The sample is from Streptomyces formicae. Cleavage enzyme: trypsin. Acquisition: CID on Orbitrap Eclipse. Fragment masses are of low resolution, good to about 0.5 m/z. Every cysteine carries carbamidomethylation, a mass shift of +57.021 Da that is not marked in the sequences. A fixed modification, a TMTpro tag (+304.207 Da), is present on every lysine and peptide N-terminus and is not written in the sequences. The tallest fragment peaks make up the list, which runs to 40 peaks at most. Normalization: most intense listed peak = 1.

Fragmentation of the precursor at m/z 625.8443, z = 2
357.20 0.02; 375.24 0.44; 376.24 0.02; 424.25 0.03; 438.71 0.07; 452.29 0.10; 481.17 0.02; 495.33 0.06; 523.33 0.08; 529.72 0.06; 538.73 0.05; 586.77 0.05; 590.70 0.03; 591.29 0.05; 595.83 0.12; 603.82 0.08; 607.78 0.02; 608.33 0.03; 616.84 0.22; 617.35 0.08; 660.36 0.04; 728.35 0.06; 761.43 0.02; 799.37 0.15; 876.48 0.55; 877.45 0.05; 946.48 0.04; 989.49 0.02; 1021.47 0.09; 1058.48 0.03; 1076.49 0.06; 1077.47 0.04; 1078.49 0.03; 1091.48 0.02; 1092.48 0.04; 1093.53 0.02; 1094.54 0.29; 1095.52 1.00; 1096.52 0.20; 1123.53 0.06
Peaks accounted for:
y3 +LSR 375.24
y5 +TD 591.29
y6 +H 728.35
y7 +A 799.37
b1 +F 452.29
b2 +A 523.33
b3 +H 660.36
b4 +T 761.43
b5 +D 876.48
b6 +L 989.49
b7 +S 1076.49
y3-H2O 357.20
b7-H2O 1058.48
a1 424.25
a2 495.33
precursor-H2O(2+) 616.84
y3 isotope 376.24
b5 isotope 877.45
b7 isotope 1077.47
Sequence: FAHTDLSR [confident, 99%]
Elemental formula: C49[13C]7H88N14[15N]2O16 | Theoretical neutral mass: 1249.6740 Da | Precursor mass error: +0.1 ppm | Bonds covered: 7 of 7 | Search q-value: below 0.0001 | Protein match: O-methyltransferase (KY5_6672c, A0A291QIR9) | Precursor neutral mass: 1249.674 Da | Order not fixed by the main ion series: none